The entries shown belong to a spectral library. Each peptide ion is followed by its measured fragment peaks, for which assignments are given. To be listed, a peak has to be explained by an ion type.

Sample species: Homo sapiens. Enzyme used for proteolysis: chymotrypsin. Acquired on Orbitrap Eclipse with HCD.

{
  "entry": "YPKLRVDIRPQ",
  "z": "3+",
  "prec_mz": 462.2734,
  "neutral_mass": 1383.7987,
  "Mz": [611.375, 136.075, 562.848, 513.314, 407.919, 498.802, 709.433, 244.129, 226.119, 554.336, 602.862, 147.076],
  "int": [100, 87, 64, 49, 40, 38, 26, 14, 12, 10, 9, 6],
  "ann": ["y10^2+", "imm. Y", "y9^2+", "y4", "y10^3+", "y8^2+", "int PKLRVD", "y2", "y2-H2O", "y9-NH3^2+", "y10-NH3^2+", "y1"]
}
Conf.: 99%

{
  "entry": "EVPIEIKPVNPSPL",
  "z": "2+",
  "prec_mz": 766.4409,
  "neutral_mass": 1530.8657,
  "Mz": [229.155, 340.187, 1075.614, 201.124, 211.144, 1094.628, 1093.627, 453.272, 851.500, 413.241, 538.312, 723.402, 581.368, 964.581, 311.172, 229.118, 1286.727, 527.281, 550.286, 326.171, 185.092, 1207.707, 568.297, 212.103, 1206.703, 157.097, 243.134, 1119.639, 316.186],
  "int": [100, 23, 21, 18, 12, 10, 10, 9, 9, 8, 7, 7, 7, 6, 5, 5, 4, 3, 3, 3, 3, 3, 3, 3, 3, 3, 3, 2, 2],
  "ann": ["y2", "int PIE", "y10-H2O", "a2", "y2-H2O", "y10 isotope", "y10", "int PIEI", "y8", "y4", "y10-H2O^2+", "y7", "int PIEIK", "y9", "int PVN", "b2", "y12-NH3", "y5", "b5-H2O", "b3", "int PS", "y11 isotope", "b5", "int NP", "y11", "int PS-CO", "int IE", "b10", "y3"]
}
Conf.: 99%

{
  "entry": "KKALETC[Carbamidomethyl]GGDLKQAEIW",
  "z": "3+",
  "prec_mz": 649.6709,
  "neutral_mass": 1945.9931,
  "Mz": [205.097, 129.102, 815.421, 1173.601, 159.091, 1060.509, 872.467, 871.968, 318.183, 715.378, 706.376, 806.419, 1301.695, 257.197, 742.389, 651.359, 530.760, 329.144, 441.322],
  "int": [100, 66, 62, 36, 34, 32, 31, 26, 24, 18, 17, 17, 17, 17, 15, 15, 14, 11, 11],
  "ann": ["y1", "b2^2+", "b15^2+", "b11", "imm. W", "b10", "b16^2+ isotope", "b16^2+", "y2", "b13^2+", "b13-H2O^2+", "b15-H2O^2+", "b12", "b2", "b14-NH3^2+", "b12^2+", "b10^2+", "int QAE", "b4"]
}
Conf.: 99%

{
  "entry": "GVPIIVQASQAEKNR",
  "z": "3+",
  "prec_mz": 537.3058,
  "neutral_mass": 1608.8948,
  "Mz": [129.102, 622.343, 903.465, 565.800, 1031.523, 516.268, 832.432, 678.885, 485.277, 617.344, 727.410, 546.300, 324.229, 507.752, 745.393, 507.261],
  "int": [100, 74, 67, 64, 45, 37, 37, 33, 29, 29, 27, 25, 21, 18, 17, 14],
  "ann": ["a2", "y11^2+", "y8", "y10^2+", "y9", "y9^2+", "y7", "y12^2+", "y13^3+", "y5", "y13^2+", "y4", "int PII", "y9-NH3^2+", "y6", "y9-H2O^2+"]
}
Conf.: 99%